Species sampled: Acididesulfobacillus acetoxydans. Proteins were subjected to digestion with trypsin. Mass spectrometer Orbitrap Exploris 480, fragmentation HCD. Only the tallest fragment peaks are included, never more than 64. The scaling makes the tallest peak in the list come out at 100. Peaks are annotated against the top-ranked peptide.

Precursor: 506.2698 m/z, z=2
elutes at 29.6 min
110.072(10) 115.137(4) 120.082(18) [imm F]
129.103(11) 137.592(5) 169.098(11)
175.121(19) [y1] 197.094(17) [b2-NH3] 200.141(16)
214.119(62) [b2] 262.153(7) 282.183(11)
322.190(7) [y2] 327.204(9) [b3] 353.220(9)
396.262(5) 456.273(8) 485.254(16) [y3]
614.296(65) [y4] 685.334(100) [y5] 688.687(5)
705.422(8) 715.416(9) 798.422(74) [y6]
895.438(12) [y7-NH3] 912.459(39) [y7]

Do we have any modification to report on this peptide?
No, none to report.

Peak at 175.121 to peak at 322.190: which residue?
A difference of 147.069 is observed; it matches phenylalanine (F), residue mass 147.068.

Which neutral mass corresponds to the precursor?
The calculation (m/z − 1.00728) × 2 returns 1010.525 Da.

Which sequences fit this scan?
VNLAEYFR - almost certain

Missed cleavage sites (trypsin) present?
Missed cleavages: none.